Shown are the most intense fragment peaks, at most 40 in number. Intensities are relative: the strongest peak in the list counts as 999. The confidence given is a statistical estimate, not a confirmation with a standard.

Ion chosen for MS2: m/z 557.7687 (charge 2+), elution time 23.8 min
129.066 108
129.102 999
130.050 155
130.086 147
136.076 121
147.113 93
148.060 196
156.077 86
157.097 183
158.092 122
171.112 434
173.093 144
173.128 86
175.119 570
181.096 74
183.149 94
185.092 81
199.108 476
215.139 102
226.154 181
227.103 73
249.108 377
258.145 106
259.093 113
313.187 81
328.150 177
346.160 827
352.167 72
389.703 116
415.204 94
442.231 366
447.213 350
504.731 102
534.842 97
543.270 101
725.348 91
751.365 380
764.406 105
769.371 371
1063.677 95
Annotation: 148.060 = y(1) +E, 249.108 = y(2) +T, 346.160 = y(3) +P, 185.092 = b(2) +SP, 313.187 = b(3) +K, 442.231 = b(4) +E, 769.371 = b(7) +PET, 130.050 = y(1)-H2O, 328.150 = y(3)-H2O, 751.365 = b(7)-H2O, 157.097 = a(2), 171.112 = int. TP-CO, 181.096 = int. TP-H2O, 199.108 = int. TP, 226.154 = int. PK, 227.103 = int. EP, 258.145 = int. KE
Leading candidate: SPKEPETPTE - near certain
Theoretical neutral mass: 1113.5190 Da
Precursor mass error: +3.5 ppm
Share of listed intensity explained: 53%
Bond coverage: 6 of 9
Source protein: Filensin (BFSP1, Q12934)
Location: 454-463
Precursor neutral mass: 1113.523 Da
Termini: one end was not made by the enzyme
Order taken from the database: S1-P2, P5-T7

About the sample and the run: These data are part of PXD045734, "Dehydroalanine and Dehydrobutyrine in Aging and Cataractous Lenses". The material is from Homo sapiens. Recorded for this sample: material: lens fiber cells; extract: urea-insoluble fraction; lens region: cortex. The digesting enzyme was trypsin. Tandem mass spectra were obtained on Q Exactive by means of HCD fragmentation.